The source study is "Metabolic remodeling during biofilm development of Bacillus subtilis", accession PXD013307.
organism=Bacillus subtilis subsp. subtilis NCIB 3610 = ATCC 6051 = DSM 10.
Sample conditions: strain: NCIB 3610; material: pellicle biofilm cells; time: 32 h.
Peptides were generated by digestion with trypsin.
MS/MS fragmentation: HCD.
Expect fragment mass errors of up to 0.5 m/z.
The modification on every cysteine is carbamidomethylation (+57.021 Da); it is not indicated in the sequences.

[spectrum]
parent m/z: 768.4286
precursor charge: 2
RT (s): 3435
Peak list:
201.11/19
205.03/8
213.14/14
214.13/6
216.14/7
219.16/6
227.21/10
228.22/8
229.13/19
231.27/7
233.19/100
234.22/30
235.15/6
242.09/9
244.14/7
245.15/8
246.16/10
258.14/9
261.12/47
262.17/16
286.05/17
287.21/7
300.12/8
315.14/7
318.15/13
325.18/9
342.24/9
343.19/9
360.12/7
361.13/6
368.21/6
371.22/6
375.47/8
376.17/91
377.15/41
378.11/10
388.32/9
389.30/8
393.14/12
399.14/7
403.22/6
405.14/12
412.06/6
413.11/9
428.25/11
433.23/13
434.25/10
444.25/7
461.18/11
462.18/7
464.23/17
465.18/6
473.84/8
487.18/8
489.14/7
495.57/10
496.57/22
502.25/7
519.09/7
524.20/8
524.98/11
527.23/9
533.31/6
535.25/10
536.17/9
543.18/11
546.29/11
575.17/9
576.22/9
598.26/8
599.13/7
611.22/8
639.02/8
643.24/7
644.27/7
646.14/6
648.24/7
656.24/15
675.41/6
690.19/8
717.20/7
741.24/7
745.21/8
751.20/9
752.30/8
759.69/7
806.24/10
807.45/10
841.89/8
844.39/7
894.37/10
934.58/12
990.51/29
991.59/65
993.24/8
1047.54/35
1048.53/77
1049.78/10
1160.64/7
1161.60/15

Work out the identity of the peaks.
246.16 is y2 +VK, 393.14 is y3 +F, 464.23 is y4 +A, 535.25 is y5 +A, 648.24 is y6 +L, 990.51 is y10, 1047.54 is y11 +G, 1160.64 is y12 +L, 261.12 is b2 +FI, 376.17 is b3 +D, 489.14 is b4 +L, 546.29 is b5 +G, 643.24 is b6 +P, 229.13 is y2-NH3, 233.19 is a2, 461.18 is a4, 465.18 is y4 13C

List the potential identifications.
FIDLGPSGTLAAFVK
Confidence: near certain, 99%

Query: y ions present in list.
y2, y3, y4, y5, y6, y10, y11 and y12.